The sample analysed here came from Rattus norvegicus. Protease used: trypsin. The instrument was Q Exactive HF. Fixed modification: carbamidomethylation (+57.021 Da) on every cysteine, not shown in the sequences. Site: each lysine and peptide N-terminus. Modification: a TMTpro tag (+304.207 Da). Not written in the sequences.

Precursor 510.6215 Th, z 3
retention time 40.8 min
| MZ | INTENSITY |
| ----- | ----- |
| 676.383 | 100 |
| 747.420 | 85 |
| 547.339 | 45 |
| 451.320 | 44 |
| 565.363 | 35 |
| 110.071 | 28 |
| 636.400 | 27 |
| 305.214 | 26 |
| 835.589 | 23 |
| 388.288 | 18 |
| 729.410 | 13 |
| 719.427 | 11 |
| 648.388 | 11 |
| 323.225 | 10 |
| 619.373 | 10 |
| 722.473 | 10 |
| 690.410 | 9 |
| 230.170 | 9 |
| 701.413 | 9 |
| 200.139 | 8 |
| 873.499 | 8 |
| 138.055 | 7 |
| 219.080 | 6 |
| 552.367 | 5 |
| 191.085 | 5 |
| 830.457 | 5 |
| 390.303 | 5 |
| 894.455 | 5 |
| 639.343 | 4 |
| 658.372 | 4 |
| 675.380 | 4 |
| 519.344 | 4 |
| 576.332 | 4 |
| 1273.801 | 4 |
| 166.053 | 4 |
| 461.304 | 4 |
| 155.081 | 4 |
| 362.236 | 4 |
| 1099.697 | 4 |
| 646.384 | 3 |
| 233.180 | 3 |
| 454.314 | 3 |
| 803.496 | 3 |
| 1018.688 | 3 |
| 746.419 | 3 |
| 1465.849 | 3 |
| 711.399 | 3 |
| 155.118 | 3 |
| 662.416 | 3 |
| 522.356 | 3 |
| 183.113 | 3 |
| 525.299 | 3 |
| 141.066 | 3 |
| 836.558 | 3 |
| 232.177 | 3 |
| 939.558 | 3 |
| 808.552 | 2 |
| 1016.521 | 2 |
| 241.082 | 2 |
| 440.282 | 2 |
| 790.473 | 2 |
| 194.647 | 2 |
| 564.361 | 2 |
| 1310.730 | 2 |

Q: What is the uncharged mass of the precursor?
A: 1528.843 Da, found by subtracting 1.00728 from the m/z and multiplying the difference by 3.

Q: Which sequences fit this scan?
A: LEEAM[Oxidation]ANK
Conf.: firm
Lower-ranked matches: none close

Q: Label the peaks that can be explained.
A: 191.09 internal AM[Oxidation]-CO, 219.08 internal AM[Oxidation], 305.21 cleaved tag, 390.30 a1, 451.32 y1, 519.34 a2, 547.34 b2, 565.36 y2, 619.37 y3-NH3, 636.40 y3, 648.39 a3, 658.37 b3-H2O, 676.38 b3, 719.43 a4, 729.41 b4-H2O, 747.42 b4, 790.47 y5-CH4SO, 830.46 b5-CH4SO, 894.46 b5